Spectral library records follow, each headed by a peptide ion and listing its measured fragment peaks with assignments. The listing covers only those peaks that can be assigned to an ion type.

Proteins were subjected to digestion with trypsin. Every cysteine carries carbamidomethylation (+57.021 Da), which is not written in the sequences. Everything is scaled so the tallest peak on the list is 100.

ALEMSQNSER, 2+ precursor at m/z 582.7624
314.166,15 "b3"
391.193,6 "y3"
417.666,6 "y7-NH3^2"
505.232,27 "y4"
538.740,4 "y9-NH3^2"
547.251,4 "y9^2"
574.251,6 "parent-NH3^2"
633.292,10 "y5"
720.321,100 "y6"
834.344,4 "y7-NH3"
851.365,63 "y7"
962.398,6 "y8-H2O"
963.389,8 "y8-NH3"
980.403,50 "y8"
ID confidence: 99%